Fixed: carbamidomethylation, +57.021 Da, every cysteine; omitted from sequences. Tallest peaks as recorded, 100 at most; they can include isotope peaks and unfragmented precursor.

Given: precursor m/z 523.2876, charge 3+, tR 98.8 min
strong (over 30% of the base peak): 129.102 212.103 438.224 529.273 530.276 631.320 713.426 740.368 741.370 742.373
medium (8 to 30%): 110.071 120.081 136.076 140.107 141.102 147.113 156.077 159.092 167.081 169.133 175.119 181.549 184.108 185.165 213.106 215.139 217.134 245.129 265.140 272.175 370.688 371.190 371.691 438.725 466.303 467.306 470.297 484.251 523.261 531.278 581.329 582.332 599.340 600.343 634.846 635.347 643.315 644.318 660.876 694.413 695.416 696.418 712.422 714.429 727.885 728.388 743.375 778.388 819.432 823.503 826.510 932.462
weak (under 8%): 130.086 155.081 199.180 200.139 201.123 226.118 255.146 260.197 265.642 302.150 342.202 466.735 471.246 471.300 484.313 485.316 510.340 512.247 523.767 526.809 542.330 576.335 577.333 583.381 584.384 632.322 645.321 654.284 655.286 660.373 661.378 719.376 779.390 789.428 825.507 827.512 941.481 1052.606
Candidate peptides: {"IWDTTQK[Propionyl]EHLLK": "tentative"}
Neutral mass: 1566.841 Da
Assignments: Imm-H at 110.071, y1-H2O at 129.102, y1-NH3 at 130.086, y1 at 147.113, Imm-W at 159.092, y2 at 260.197, a2 at 272.175, y4 at 510.340, y8^2 at 526.809, y9^2 at 577.333, y10^2 at 634.846, y10^2 M+1 at 635.347, y11-NH3^2 at 719.376, y11^2 at 727.885, y11^2 M+1 at 728.388, y6 at 823.503, y8 at 1052.606

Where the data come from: Organisms in this study: Escherichia coli and Homo sapiens. Sample details: strain: A549; material: cells; treatment: no fixation; dose: 1 mM labeling reagent; time: 30 min labeling; medium: Ham's F-12K with 10% FBS. Cleavage enzyme: trypsin. The mass spectrometer used was Orbitrap Eclipse, with HCD as the fragmentation method.